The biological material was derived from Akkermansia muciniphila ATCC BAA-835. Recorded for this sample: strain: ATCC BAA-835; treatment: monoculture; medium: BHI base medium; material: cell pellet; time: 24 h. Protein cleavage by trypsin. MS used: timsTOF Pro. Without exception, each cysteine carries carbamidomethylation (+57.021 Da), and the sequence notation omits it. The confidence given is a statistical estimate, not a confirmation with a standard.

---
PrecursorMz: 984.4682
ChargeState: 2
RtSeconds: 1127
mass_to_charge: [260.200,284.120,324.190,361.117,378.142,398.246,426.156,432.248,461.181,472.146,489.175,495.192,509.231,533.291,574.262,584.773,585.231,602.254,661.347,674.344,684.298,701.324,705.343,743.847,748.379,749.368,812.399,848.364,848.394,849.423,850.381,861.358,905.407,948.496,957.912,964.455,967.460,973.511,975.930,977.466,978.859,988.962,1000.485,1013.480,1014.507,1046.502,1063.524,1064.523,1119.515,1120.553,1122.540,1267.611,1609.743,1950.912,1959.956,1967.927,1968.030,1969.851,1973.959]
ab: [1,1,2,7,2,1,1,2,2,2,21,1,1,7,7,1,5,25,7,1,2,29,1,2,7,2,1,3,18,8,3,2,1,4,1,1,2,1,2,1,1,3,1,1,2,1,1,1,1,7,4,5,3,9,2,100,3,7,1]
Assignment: CAEQIVFGDVTSGATGDIK (prob. 99%)
Mods: only the fixed ones
Chemical formula: C83H134N22O31S
Monoisotopic mass: 1966.9306 Da
Precursor mass error: -4.4 ppm
Bonds covered: 13 of 18
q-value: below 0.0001
From protein: ATP-dependent zinc metalloprotease FtsH (ftsH, B2UMY1)
Protein positions: 615-633
Precursor neutral mass: 1966.922 Da
Order taken from the database: C1-E3, G13-A14, G16-D17, I18-K19
Labelled peaks:
  260.200 y2
  432.248 y4
  533.291 y5
  661.347 y7
  748.379 y8
  849.423 y9
  948.496 y10
  1063.524 y11
  1120.553 y12
  1267.611 y13
  361.117 b3
  489.175 b4
  602.254 b5
  701.324 b6
  848.394 b7
  905.407 b8
  1119.515 b10
  1046.502 y11-NH3
  472.146 b4-NH3
  585.231 b5-NH3
  684.298 b6-NH3
  461.181 a4
  574.262 a5
  1967.927 p
  1064.523 y11 isotope